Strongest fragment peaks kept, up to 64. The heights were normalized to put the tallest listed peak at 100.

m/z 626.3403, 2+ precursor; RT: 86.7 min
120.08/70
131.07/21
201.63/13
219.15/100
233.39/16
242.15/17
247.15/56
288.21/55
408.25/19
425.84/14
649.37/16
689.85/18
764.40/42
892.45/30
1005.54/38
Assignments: 288.21 y(2) +LR, 649.37 y(5) +VFD, 764.40 y(6) +D, 892.45 y(7) +Q, 1005.54 y(8) +I, 247.15 b(2) +FV, 219.15 a(2), 242.15 internal IQ, 120.08 imm F
Peptide: FVIQDVFDLR
Confidence: 0.99
Mods: none
Molecular formula: C59H90N14O16
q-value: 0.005

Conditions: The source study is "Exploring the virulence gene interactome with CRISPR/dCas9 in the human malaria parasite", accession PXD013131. Species: Plasmodium falciparum 3D7. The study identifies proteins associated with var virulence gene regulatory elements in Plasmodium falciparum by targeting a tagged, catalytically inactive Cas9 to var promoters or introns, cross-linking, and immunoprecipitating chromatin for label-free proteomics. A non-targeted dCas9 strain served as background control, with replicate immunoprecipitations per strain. The sample: strain: 3D7. Digestion enzyme: trypsin. The mass spectrometer used was Q Exactive HF-X, with HCD as the fragmentation method.